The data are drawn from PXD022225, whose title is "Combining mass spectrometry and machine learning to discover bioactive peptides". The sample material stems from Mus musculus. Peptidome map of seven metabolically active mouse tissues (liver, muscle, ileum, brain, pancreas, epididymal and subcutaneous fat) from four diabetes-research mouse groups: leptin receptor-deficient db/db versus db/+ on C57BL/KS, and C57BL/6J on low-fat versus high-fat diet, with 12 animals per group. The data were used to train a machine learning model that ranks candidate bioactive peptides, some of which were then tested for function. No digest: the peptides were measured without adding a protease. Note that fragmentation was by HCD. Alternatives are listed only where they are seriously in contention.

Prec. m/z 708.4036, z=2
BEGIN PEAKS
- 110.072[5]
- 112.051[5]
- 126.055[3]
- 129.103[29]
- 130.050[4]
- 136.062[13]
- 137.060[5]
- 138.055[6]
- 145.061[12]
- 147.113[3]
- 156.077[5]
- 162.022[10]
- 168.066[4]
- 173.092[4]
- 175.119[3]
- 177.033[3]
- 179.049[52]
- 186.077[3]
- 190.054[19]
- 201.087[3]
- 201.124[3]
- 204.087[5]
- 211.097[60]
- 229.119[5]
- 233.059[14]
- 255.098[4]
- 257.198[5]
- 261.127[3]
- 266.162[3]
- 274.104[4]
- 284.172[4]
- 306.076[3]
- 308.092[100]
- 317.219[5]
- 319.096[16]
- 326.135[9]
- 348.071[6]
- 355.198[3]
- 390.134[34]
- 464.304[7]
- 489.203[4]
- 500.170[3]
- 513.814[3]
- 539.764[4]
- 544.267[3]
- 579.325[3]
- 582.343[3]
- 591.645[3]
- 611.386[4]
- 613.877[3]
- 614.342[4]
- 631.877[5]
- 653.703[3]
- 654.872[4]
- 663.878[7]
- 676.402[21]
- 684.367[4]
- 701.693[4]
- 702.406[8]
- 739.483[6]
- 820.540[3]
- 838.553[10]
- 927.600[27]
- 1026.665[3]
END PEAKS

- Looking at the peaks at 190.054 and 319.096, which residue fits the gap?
  Gap of 129.042 observed, consistent with residue mass 129.043 for glutamate (E).

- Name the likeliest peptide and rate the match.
  (ac)-M(ox)EAVPEKKKKVA (99%)

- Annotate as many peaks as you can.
  190.054,b1+
255.098,b2-CH4SO+
317.219,y3+
319.096,b2+
326.135,b3-CH4SO+
355.198,PEK internal
390.134,b3+
464.304,y8++
489.203,b4+
611.386,PEKKK internal
613.877,y11++
614.342,b10++
654.872,b11-H2O++
663.878,b11++
676.402,prec-CH4SO++
739.483,PEKKKK internal
927.600,y8+
1026.665,y9+

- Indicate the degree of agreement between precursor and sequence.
  The deviation from the calculated m/z of 708.4000 is +5.1 ppm.